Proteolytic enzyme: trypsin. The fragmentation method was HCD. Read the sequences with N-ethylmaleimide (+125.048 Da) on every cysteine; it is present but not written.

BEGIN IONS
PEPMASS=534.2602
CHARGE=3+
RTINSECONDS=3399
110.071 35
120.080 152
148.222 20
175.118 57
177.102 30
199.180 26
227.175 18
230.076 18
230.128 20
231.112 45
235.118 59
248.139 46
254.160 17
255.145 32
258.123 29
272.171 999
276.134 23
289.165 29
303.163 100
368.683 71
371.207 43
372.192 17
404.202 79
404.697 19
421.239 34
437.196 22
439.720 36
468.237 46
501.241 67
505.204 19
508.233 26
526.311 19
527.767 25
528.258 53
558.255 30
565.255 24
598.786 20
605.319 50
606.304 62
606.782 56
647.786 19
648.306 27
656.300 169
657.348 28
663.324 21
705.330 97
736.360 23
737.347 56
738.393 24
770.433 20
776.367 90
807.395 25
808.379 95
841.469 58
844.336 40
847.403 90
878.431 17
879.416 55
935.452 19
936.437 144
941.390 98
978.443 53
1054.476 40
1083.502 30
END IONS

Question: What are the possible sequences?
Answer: QFLPHMAAGFNDPR (prob. 0.99)

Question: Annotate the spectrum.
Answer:
272.17 → y2
656.30 → b12-H2O++
120.08 → Imm-F
936.44 → b9-NH3
303.16 → b5-H2O++
705.33 → y6
808.38 → b7-NH3
776.37 → y7
847.40 → y8
404.20 → b7-H2O++
368.68 → b6-H2O++
501.24 → y4
606.30 → b5-NH3
235.12 → internal PH
175.12 → y1
606.78 → y11++
737.35 → b6-NH3
879.42 → b8-NH3
528.26 → p-H2O+++
978.44 → y9
605.32 → b5-H2O
248.14 → a2
371.21 → b3-H2O
439.72 → b8-H2O++
110.07 → Imm-H
255.15 → y2-NH3
558.26 → y10++
1083.50 → b10-NH3
258.12 → b2-H2O
648.31 → y5
508.23 → internal PHMAA
807.40 → b7-H2O
565.26 → internal PHMAAG
276.13 → b2
736.36 → b6-H2O
437.20 → internal PHMA
663.32 → y12++
598.79 → b11-H2O++
935.45 → b9-H2O
404.70 → b7-NH3++
230.08 → internal ND
372.19 → b3-NH3
254.16 → y2-H2O
878.43 → b8-H2O